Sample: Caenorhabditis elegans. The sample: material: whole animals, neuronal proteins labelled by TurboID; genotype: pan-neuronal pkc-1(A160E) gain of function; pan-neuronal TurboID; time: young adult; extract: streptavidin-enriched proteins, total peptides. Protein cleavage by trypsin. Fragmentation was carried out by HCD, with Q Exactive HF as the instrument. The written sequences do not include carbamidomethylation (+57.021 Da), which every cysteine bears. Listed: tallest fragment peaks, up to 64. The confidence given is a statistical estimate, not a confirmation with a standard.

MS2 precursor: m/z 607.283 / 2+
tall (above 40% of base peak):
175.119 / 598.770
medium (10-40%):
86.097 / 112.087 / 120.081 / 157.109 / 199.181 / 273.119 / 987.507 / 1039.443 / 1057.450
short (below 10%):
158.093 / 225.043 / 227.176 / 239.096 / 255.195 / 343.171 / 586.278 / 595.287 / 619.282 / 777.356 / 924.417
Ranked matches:
* RGEFETGFDR - secure
Formula: C52H76N16O18; Theoretical neutral mass: 1212.5523 Da; Matched intensity: 80%; Protein match: Tr-type G domain-containing protein (erfa-3, O45622); Residues: 222-231; Neutral mass: 1212.551 Da
Annotation:
  112.087 immonium R-NH3
  120.081 immonium F
  157.109 y1-H2O
  158.093 y1-NH3
  175.119 y1
  273.119 y2-NH3
  343.171 b3
  595.287 y5
  598.770 parent-NH3²⁺
  619.282 b5
  777.356 b7
  924.417 b8
  1039.443 b9
  1057.450 y9